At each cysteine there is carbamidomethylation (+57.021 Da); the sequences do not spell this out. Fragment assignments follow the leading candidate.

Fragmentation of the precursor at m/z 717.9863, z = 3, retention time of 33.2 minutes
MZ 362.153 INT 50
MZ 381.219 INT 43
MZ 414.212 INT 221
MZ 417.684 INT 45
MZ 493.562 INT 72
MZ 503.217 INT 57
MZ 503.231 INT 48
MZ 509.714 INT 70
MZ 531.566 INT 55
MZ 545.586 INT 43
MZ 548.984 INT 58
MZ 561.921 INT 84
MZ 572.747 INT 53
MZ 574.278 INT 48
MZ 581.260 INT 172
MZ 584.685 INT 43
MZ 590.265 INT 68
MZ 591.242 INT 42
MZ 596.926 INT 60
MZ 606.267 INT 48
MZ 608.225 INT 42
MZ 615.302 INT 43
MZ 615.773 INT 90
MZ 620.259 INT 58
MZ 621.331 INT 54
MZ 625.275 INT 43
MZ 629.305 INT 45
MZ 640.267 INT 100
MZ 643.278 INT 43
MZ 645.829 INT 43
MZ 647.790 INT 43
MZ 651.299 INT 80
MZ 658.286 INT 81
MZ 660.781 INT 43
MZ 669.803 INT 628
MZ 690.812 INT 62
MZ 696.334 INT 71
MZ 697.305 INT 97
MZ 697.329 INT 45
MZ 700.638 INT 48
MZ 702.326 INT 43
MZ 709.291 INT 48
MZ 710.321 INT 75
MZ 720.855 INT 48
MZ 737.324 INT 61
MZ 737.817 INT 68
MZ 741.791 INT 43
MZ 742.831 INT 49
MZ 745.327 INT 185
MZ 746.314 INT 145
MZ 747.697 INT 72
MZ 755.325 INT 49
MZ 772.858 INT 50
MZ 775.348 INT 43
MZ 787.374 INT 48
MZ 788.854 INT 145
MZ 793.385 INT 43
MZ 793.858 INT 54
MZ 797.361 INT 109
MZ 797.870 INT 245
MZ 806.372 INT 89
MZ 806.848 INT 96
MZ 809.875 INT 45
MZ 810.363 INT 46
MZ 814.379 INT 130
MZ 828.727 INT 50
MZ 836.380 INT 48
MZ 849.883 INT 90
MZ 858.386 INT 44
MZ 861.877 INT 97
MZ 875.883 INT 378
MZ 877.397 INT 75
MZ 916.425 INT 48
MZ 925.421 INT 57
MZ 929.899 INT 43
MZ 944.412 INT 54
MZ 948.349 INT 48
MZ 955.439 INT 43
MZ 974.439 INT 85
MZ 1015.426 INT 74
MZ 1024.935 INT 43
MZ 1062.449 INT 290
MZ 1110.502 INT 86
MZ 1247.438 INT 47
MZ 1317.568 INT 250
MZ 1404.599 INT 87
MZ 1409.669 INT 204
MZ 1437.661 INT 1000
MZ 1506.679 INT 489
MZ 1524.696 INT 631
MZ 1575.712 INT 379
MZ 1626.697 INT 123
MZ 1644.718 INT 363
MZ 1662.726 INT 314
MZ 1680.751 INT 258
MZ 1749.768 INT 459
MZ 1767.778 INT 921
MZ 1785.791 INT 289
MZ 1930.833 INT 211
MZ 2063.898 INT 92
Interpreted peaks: b13 1437.66, b17-H2O 1767.78, b14 1524.70, b12++ 669.80, b14-H2O 1506.68, b17 1785.79, b16-H2O 1680.75, b3 414.21, b18-H2O 1930.83, a13 1409.67, b6-H2O 797.36, b16++ 849.88, b15++ 806.37, b9 1110.50, b13-H2O++ 710.32, b7 916.43, b5 629.31, b8-H2O 955.44, y14-NH3++ 660.78, y18-NH3++ 929.90
Sequence: YIHTNWTGHGGNVSSSSYNA
Conf.: 99%
Could also be: n/a
Modifications: none; Formula: C93H130N28O32; Matched intensity: 43%; Neutral mass: 2150.937 Da; Order not shown by the fragments: Y1-H3, T4-N5, W6-T7, G8-H9, G10-N12, Y18-A20

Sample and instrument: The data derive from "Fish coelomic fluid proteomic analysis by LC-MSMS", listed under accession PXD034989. Digested with trypsin. The measurements were made on timsTOF Pro.